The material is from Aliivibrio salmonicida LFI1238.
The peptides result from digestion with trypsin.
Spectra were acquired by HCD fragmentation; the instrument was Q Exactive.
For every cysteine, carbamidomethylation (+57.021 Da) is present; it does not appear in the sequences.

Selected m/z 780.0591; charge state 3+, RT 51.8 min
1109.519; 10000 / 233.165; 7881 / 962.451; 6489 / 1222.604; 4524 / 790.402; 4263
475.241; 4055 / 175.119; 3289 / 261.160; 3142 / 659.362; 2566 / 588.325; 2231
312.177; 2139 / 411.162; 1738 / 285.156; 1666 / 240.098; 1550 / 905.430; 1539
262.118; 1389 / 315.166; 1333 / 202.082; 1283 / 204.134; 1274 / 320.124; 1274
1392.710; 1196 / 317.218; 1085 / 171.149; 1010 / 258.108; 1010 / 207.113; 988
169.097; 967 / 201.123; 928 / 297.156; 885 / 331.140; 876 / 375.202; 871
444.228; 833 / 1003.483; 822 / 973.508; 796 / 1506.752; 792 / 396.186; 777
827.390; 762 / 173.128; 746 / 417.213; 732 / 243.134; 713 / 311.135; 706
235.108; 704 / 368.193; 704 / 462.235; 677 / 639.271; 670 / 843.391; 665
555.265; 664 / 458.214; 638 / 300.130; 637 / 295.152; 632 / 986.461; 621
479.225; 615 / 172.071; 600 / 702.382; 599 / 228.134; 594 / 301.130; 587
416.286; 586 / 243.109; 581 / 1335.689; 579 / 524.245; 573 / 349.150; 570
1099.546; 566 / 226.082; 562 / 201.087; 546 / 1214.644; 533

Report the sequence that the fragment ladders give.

Precursor (3+) at m/z 780.0591: neutral mass 2337.155 Da.

y series from the C-terminal end, starting value H2O + H+ (19.018):
y1 175.119: +156.101 = R
y2 312.177: +137.058 = H
y3 475.241: +163.064 = Y
y4 588.325: +113.084 = L/I
y5 659.362: +71.037 = A
y6 790.402: +131.040 = M
y7 905.430: +115.028 = D
y8 962.451: +57.021 = G
y9 1109.519: +147.068 = F
y10 1222.604: +113.085 = L/I
y11 1335.689: +113.085 = L/I
y12 1392.710: +57.021 = G
y13 1506.752: +114.042 = N
From the last y ion up to MH+: 831.41 = a gap of unknown composition

b ions in order from the N-terminus, measured from a proton (1.007):
b2 261.160: +260.153 = possibly F + L/I (order not shown)
b3 375.202: +114.042 = N
b4 462.235: +87.033 = S
b(n) 1003.483: +541.248 = a gap of unknown composition

The complement of y 1506.752 lies 370.18 from b 462.235: a gap of unknown composition

Result: <260.153>NS<370.18>NGLLFGDMALYHR, incomplete where a mass is shown. Each L may be isoleucine.

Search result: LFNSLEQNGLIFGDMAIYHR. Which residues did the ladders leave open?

260.153: LF, 260.152 by calculation
370.18: LEQ, 370.185 by calculation
Total: 2337.158 Da calculated, 2337.155 Da from the precursor.

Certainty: firm, 99%
Matched peaks: 172.071 [int(NG)] | 173.128 [int(SL-28)] | 175.119 [y1] | 201.123 [int(SL)] | 202.082 [int(NS)] | 233.165 [a2] | 240.098 [int(EQ-18)] | 243.109 [int(QN)] | 243.134 [int(LE)] | 258.108 [int(EQ)] | 261.160 [b2] | 262.118 [int(FN)] | 285.156 [int(NGL)] | 295.152 [y2-17] | 297.156 [int(NSL-18)] | 300.130 [int(QNG)] | 301.130 [int(YH)] | 312.177 [y2] | 315.166 [int(NSL)] | 320.124 [int(FGD)] | 331.140 [int(FNS-18)] | 349.150 [int(FNS)] | 375.202 [b3] | 444.228 [b4-18] | 458.214 [y3-17] | 462.235 [b4] | 475.241 [y3] | 555.265 [y9(2+)] | 588.325 [y4] | 659.362 [y5] | 790.402 [y6] | 905.430 [y7] | 962.451 [y8] | 986.461 [b9-17] | 1003.483 [b9] | 1099.546 [b10-17] | 1109.519 [y9] | 1222.604 [y10] | 1335.689 [y11] | 1392.710 [y12] | 1506.752 [y13]